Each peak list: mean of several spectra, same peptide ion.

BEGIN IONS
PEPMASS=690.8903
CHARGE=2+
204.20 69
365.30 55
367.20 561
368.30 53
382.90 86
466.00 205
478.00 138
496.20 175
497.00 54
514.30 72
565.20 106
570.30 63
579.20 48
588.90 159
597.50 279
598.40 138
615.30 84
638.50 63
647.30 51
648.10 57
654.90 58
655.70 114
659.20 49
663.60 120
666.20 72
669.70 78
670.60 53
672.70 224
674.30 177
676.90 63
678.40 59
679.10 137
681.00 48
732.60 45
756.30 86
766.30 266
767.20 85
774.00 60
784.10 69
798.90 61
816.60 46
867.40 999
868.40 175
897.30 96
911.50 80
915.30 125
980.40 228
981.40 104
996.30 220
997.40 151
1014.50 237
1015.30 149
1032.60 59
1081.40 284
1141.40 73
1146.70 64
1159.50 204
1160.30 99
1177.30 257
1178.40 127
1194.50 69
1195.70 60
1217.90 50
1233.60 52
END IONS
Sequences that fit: {"SVLTITSNVVYGK": "very high"}
PTMs: none; Chemical formula: C62H105N15O20; Calculated monoisotopic mass: 1379.7660 Da; Share of listed intensity explained: 66%; Taxon: Escherichia coli; Order taken from the database: G12-K13
Peak assignments:
204.20,y2+
367.20,y3+
368.30,y3+ iso1
382.90,b4-H2O+
466.00,y4+
496.20,b5-H2O+
514.30,b5+
565.20,y5+
588.90,y11-H2O++
615.30,b6+
647.30,y12++
674.30,a7+
679.10,y6+
766.30,y7+
767.20,y7+ iso1
867.40,y8+
868.40,y8+ iso1
897.30,b9-H2O+
915.30,b9+
980.40,y9+
981.40,y9+ iso1
996.30,b10-H2O+
1014.50,b10+
1081.40,y10+
1159.50,b11-H2O+
1160.30,b11-H2O+ iso1
1177.30,b11+
1178.40,b11+ iso1
1194.50,y11+
1195.70,y11+ iso1

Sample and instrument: Biological source: Escherichia coli. Fragmented by CID. Low-resolution MS/MS; allow 0.5 m/z on fragment masses.